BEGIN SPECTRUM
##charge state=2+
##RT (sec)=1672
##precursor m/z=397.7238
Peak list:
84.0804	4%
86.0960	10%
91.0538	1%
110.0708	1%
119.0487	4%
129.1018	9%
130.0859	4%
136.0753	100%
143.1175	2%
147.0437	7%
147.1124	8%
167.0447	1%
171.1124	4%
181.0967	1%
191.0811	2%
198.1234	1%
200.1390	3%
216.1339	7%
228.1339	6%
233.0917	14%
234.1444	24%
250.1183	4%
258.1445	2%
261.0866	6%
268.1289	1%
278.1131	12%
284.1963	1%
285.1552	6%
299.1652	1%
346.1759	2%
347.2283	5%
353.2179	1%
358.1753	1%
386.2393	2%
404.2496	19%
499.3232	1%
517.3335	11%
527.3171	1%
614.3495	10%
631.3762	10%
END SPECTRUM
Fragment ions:
  147.1124 y1
  234.1444 y2
  347.2283 y3
  404.2496 y4
  517.3335 y5
  631.3762 y6
  278.1131 b2
  129.1018 y1-H2O
  130.0859 y1-NH3
  216.1339 y2-H2O
  386.2393 y4-H2O
  499.3232 y5-H2O
  614.3495 y6-NH3
  261.0866 b2-NH3
  250.1183 a2
  143.1175 int(IG-CO)
  171.1124 int(IG)
  200.1390 int(NI-CO)
  228.1339 int(NI)
  258.1445 int(GLS)
  284.1963 int(IGL)
  285.1552 int(NIG)
  84.0804 K-NH3 immonium
  86.0960 L/I immonium
  136.0753 Y immonium
Best candidate: YNIGLSK (0.99)
Modified residues: none
Elemental formula: C36H59N9O11
Precursor error: -0.4 ppm
Observed mass: 793.433 Da
Order taken from the database: none

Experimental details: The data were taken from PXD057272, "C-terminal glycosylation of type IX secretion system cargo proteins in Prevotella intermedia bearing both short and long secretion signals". This one is from Prevotella intermedia ATCC 25611 = DSM 20706. Conditions of this sample: strain: ATCC 25611; medium: brain-heart infusion and tryptic soy broth with hemin, vitamin K and cysteine; time: 24 h growth. Digest: trypsin. The experiment used Orbitrap Fusion Lumos as its mass spectrometer.